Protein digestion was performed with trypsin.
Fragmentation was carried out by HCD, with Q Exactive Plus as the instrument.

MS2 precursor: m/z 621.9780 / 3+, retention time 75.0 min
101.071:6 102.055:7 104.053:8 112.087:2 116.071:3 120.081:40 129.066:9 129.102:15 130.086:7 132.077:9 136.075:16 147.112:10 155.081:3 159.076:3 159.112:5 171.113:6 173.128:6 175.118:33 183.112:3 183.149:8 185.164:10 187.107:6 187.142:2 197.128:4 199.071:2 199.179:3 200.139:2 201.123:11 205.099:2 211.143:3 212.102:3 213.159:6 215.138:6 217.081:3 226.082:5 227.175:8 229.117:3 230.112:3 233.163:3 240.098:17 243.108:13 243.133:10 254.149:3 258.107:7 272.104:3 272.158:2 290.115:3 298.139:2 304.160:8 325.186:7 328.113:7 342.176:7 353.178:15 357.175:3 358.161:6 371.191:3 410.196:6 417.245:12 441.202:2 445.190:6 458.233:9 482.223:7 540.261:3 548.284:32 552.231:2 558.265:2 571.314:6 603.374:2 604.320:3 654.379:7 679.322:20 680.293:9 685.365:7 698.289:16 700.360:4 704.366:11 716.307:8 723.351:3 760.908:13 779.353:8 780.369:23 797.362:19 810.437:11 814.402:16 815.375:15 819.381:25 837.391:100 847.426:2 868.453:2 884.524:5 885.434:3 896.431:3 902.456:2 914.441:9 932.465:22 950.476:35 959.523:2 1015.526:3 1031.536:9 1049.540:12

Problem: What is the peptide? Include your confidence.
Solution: EQLEDTVVLGTMMLER
Assignment confidence: almost certain

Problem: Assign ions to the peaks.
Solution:
m/z 837.391: y7
m/z 950.476: y8
m/z 175.118: y1
m/z 548.284: y4
m/z 819.381: y7-18
m/z 780.369: y6
m/z 932.465: y8-18
m/z 679.322: y5
m/z 797.362: b7-18
m/z 240.098: b2-18
m/z 815.375: b7
m/z 353.178: b3-18
m/z 417.245: y3
m/z 1049.540: y9
m/z 201.123: int. TV
m/z 243.133: int. LE
m/z 185.164: int. VL-28
m/z 1031.536: y9-18
m/z 914.441: b8
m/z 304.160: y2
m/z 104.053: immonium M
m/z 716.307: b6
m/z 258.107: b2
m/z 102.055: a1
m/z 482.223: b4-18
m/z 215.138: int. LE-28
m/z 173.128: int. TV-28
m/z 213.159: int. VL
m/z 171.113: int. LG
m/z 358.161: int. LED
m/z 101.071: immonium Q
m/z 410.196: y7-18(2+)
m/z 445.190: int. EDTV
m/z 371.191: b3
m/z 896.431: b8-18
m/z 290.115: int. GTM
m/z 217.081: int. DT
m/z 254.149: int. LGT-18
m/z 183.112: int. TV-18
m/z 159.076: int. GT
m/z 230.112: a2
m/z 272.104: int. GTM-18
m/z 272.158: int. LGT
m/z 199.071: int. DT-18
m/z 112.087: immonium R-17